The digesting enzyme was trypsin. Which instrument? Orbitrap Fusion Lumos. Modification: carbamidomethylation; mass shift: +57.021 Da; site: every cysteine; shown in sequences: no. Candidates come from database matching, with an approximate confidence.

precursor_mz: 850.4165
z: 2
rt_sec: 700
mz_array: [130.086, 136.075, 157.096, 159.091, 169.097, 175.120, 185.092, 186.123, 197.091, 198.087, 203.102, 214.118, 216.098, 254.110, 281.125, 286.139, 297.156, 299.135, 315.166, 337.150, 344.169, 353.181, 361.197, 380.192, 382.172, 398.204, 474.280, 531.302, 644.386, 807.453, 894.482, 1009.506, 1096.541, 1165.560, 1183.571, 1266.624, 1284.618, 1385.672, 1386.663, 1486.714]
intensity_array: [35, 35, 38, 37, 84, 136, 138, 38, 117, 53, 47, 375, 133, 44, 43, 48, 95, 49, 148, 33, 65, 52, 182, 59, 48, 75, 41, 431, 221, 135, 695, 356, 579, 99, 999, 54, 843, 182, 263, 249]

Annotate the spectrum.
{"136.075": "imm. Y", "159.091": "imm. W", "175.120": "y1", "185.092": "int(TT-H2O)", "186.123": "a2", "197.091": "b2-NH3", "198.087": "int(NT-H2O)", "203.102": "int(TT)", "214.118": "b2", "216.098": "int(NT)", "297.156": "b3-H2O", "315.166": "b3", "344.169": "y2-NH3", "361.197": "y2", "398.204": "b4-H2O", "474.280": "y3", "531.302": "y4", "644.386": "y5", "807.453": "y6", "894.482": "y7", "1009.506": "y8", "1096.541": "y9", "1165.560": "y10-H2O", "1183.571": "y10", "1284.618": "y11", "1385.672": "y12", "1386.663": "y12 isotope", "1486.714": "y13"}

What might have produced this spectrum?
1. VNTTTSSDSYIGLWR, probability 0.99

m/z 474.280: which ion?
Assignment for m/z 474.280: y3, i.e. the last 3 residues (LWR), charge 1+.

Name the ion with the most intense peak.
What appears at m/z 1183.571 is y10, namely the last 10 residues (SSDSYIGLWR), charge 1+.

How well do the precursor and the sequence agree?
Expected m/z 850.4179; deviation -1.7 ppm.